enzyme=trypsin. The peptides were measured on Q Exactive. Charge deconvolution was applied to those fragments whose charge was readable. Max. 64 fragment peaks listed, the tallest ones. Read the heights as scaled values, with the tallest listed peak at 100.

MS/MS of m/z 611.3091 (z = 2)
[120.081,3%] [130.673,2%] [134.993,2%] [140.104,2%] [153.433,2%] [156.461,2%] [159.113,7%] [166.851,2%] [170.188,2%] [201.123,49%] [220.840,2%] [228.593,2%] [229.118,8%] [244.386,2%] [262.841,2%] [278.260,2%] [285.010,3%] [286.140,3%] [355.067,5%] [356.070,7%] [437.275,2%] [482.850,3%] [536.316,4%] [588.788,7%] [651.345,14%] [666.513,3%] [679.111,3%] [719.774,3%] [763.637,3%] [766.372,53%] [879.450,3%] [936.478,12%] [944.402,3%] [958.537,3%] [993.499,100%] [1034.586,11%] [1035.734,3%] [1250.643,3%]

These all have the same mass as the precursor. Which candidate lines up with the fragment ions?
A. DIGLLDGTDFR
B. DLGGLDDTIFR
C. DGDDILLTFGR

DLGGLDDTIFR (B). Counting the matched b and y ions gives 4 for A, 8 for B and 0 for C.

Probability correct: 99%
Peak assignments: 993.50 y9 | 766.37 y6 | 201.12 a2 | 651.35 y5 | 936.48 y8 | 229.12 b2 | 536.32 y4 | 120.08 imm. F | 879.45 y7 | 286.14 b3